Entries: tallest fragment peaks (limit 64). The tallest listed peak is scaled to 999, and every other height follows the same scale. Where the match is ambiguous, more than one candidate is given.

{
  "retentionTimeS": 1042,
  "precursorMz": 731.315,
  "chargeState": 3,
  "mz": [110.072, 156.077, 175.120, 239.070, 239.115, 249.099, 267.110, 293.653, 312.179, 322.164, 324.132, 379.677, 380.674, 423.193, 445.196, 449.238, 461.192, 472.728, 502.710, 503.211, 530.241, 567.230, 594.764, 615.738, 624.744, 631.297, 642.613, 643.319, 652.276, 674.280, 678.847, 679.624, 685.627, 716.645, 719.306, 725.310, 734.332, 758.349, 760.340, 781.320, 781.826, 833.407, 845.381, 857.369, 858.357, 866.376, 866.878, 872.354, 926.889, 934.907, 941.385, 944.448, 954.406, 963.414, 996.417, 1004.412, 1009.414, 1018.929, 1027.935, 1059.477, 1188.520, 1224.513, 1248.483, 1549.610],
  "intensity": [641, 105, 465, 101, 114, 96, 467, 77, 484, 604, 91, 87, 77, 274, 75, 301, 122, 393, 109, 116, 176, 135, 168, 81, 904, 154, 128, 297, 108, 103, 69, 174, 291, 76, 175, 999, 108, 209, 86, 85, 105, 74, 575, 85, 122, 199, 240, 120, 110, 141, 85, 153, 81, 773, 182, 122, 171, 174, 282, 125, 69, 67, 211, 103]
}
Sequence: HQ(deam)GHGIEEDEDVSDGHHHR
Probability correct: 0.99
Also possible: -
Monoisotopic mass: 2190.9063 Da
Share of listed intensity explained: 89%
Source protein: Sarcoplasmic reticulum histidine-rich calcium-binding protein (HRC, P23327)
Protein positions: 273-291
Measured neutral mass: 2190.923 Da
Stretches of unproven order: G5-I6
Peak identities: H immonium at 110.072 | y1 at 175.120 | a2 at 239.115 | b2-H2O at 249.099 | b2 at 267.110 | y4 2+ at 293.653 | y2 at 312.179 | y5 2+ at 322.164 | b3 at 324.132 | y6 2+ at 379.677 | b7 2+ at 380.674 | y7 2+ at 423.193 | b8 2+ at 445.196 | y3 at 449.238 | b4 at 461.192 | y8 2+ at 472.728 | b9 2+ at 502.710 | b9 2+ isotope at 503.211 | y9 2+ at 530.241 | b10 2+ at 567.230 | y10 2+ at 594.764 | b11-H2O 2+ at 615.738 | b11 2+ at 624.744 | b6 at 631.297 | y17 3+ at 642.613 | y5 at 643.319 | y11 2+ at 652.276 | b12 2+ at 674.280 | y18 3+ at 685.627 | prec-H2O 3+ at 725.310 | y6 at 758.349 | b7 at 760.340 | y13 2+ at 781.320 | y13 2+ isotope at 781.826 | y7 at 845.381 | y15-H2O 2+ at 857.369 | y15 2+ at 866.376 | y15 2+ isotope at 866.878 | b16 2+ at 872.354 | y16 2+ at 934.907 | y8 at 944.448 | y17-H2O 2+ at 954.406 | y17 2+ at 963.414 | b9 at 1004.412 | b18 2+ at 1009.414 | y18-H2O 2+ at 1018.929 | y18 2+ at 1027.935 | y9 at 1059.477 | y10 at 1188.520 | b11 at 1248.483 | b14 at 1549.610

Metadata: The sample was sourced from Homo sapiens. The peptides result from digestion with trypsin. Fragmented using HCD.